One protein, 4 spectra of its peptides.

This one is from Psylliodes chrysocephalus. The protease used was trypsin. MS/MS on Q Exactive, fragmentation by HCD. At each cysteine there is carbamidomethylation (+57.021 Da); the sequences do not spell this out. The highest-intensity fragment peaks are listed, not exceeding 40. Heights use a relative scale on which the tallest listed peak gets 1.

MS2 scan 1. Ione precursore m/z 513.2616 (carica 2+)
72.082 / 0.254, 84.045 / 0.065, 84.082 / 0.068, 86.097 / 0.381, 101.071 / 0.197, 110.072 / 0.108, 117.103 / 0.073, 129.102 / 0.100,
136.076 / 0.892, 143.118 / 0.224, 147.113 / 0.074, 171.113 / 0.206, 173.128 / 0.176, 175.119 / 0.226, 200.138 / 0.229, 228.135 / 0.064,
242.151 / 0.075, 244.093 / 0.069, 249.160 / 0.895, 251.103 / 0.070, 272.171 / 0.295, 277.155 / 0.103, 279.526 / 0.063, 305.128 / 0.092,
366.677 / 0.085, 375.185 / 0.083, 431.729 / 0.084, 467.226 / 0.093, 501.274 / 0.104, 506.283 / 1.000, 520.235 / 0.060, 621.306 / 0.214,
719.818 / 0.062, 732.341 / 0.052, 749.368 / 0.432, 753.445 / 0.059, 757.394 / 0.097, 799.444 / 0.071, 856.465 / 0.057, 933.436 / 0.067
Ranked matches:
1. YLQDPHPR: near certain
Labelled peaks: 84.045 (imm. Q-NH3) | 86.097 (imm. L/I) | 101.071 (imm. Q) | 110.072 (imm. H) | 136.076 (imm. Y) | 175.119 (y1) | 242.151 (int(LQ)) | 244.093 (int(QD)) | 249.160 (a2) | 272.171 (y2) | 277.155 (b2) | 366.677 (y6-NH3++) | 375.185 (y6++) | 431.729 (y7++) | 506.283 (y4) | 520.235 (b4) | 621.306 (y5) | 732.341 (y6-NH3) | 749.368 (y6)

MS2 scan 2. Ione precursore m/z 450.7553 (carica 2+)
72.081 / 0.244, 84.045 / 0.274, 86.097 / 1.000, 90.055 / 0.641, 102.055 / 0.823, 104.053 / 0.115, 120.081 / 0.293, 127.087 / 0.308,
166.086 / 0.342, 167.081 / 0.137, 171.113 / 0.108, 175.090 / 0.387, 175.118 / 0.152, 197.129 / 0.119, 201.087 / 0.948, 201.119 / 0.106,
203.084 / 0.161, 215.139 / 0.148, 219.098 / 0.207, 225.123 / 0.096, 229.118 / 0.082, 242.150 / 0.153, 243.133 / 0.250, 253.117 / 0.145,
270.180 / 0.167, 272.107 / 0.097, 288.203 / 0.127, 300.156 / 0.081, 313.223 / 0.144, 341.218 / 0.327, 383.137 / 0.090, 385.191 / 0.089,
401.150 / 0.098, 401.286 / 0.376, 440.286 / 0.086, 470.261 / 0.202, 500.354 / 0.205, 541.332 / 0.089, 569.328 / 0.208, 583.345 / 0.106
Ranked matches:
1. (pyro)-QMSAVLLR: very likely
Labelled peaks: 72.081 (imm. V) | 84.045 (a1) | 86.097 (imm. L/I) | 104.053 (imm. M) | 175.118 (y1) | 288.203 (y2) | 383.137 (b4-H2O) | 401.150 (b4) | 401.286 (y3) | 500.354 (y4)

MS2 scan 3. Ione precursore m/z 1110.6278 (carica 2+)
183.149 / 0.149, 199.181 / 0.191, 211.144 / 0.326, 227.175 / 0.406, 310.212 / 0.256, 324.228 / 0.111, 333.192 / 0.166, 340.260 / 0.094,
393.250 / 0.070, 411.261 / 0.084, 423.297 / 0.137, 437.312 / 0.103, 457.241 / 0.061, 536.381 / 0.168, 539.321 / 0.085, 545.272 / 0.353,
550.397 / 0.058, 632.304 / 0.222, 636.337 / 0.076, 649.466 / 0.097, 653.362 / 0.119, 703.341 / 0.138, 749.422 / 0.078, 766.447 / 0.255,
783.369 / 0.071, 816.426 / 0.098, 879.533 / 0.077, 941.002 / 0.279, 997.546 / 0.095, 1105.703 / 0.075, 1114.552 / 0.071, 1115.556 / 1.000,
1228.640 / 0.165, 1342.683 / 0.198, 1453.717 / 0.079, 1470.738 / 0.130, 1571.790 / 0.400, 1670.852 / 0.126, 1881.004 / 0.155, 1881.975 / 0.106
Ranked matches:
1. IILPLVTQNIPAMLASPDWK: near certain
Labelled peaks: 183.149 (int(LP-CO)) | 199.181 (a2) | 211.144 (int(LP)) | 227.175 (b2) | 310.212 (int(PLV)) | 324.228 (int(ILP)) | 333.192 (y2) | 340.260 (b3) | 411.261 (int(PLVT)) | 423.297 (int(LPLV)) | 437.312 (b4) | 457.241 (int(TQNI)) | 539.321 (int(PLVTQ)) | 545.272 (y4) | 550.397 (b5) | 632.304 (y5) | 649.466 (b6) | 653.362 (int(PLVTQN)) | 703.341 (y6) | 816.426 (y7) | 941.002 (y17++) | 997.546 (y18++) | 1105.703 (b10) | 1115.556 (y10) | 1228.640 (y11) | 1342.683 (y12) | 1453.717 (y13-NH3) | 1470.738 (y13) | 1571.790 (y14) | 1670.852 (y15) | 1881.004 (y17)

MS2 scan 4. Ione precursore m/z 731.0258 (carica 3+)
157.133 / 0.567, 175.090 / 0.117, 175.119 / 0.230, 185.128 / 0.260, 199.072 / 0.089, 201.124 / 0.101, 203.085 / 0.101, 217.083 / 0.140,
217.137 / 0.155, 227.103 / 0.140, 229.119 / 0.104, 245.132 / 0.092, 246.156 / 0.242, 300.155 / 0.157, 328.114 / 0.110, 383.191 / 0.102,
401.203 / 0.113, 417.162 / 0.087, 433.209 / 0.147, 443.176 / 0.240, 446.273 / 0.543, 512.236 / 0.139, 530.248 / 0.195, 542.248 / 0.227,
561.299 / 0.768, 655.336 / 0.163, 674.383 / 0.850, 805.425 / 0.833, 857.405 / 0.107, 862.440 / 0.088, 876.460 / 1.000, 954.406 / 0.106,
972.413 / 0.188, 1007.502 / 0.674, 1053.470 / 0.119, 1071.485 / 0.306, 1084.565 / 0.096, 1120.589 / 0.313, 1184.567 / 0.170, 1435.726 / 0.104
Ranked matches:
1. AIDTEPESEVLMAMLDSLAR: near certain
Labelled peaks: 157.133 (a2) | 175.090 (int(MA-CO)) | 175.119 (y1) | 185.128 (b2) | 199.072 (int(DT-H2O)) | 201.124 (int(SL)) | 203.085 (int(MA)) | 217.083 (int(DT)) | 217.137 (int(LM-CO)) | 227.103 (int(EP)) | 229.119 (int(ID)) | 245.132 (int(LM)) | 246.156 (y2) | 300.155 (b3) | 383.191 (b4-H2O) | 401.203 (b4) | 443.176 (int(DTEP)) | 446.273 (y4) | 512.236 (b5-H2O) | 530.248 (b5) | 542.248 (int(PESEV)) | 561.299 (y5) | 674.383 (y6) | 805.425 (y7) | 876.460 (y8) | 954.406 (b9-H2O) | 972.413 (b9) | 1007.502 (y9) | 1053.470 (b10-H2O) | 1071.485 (b10) | 1120.589 (y10) | 1184.567 (b11) | 1435.726 (y13)

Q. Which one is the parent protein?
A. Uncharacterized protein (PSYICH_LOCUS3710, A0A9P0CPN2).

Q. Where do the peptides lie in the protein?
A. QMSAVLLR (30-37), IILPLVTQNIPAMLASPDWK (326-345), YLQDPHPR (386-393), AIDTEPESEVLMAMLDSLAR (735-754).

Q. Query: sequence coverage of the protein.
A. 56 out of 1079 residues (5%).